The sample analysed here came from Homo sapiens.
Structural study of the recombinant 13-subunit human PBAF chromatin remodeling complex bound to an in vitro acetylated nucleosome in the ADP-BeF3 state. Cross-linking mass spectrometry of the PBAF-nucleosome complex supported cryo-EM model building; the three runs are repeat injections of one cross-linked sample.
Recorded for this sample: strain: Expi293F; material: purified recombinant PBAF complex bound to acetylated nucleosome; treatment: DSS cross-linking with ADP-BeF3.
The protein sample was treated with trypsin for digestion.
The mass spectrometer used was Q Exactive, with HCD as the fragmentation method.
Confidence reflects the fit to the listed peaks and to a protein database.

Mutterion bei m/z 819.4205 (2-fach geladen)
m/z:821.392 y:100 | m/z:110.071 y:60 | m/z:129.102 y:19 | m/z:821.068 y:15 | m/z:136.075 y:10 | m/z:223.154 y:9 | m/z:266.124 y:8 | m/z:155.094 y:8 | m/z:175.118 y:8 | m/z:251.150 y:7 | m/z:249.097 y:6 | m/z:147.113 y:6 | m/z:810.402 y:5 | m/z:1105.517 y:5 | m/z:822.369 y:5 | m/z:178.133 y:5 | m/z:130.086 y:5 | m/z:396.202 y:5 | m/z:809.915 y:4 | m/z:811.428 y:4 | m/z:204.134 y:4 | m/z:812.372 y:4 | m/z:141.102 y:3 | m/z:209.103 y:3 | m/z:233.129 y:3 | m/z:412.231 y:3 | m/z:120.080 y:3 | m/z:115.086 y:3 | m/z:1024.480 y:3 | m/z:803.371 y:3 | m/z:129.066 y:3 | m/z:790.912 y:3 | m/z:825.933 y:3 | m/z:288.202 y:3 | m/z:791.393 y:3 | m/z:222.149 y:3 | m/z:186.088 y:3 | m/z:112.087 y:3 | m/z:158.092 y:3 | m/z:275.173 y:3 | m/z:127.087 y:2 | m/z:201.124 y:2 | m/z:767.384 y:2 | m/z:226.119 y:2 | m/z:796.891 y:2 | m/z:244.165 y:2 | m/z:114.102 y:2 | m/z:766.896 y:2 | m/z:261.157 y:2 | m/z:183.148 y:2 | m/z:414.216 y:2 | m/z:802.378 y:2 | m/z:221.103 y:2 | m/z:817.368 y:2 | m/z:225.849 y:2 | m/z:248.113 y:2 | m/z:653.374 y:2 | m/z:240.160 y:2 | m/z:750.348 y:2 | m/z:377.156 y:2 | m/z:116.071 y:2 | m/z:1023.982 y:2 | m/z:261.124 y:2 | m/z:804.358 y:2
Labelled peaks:
110.071  imm(H)
129.102  y1-H2O
130.086  y1-NH3
136.075  imm(Y)
147.113  y1
201.124  y2-NH3
248.113  b2-H2O
249.097  b2-NH3
266.124  b2
377.156  b3-H2O
412.231  y3
653.374  y5
Proposed peptide: HQEYLNSILQH(+57.02)AK (outside chance, 35%); else another sequence or form (favoured, 65%)
Measured neutral mass: 1636.826 Da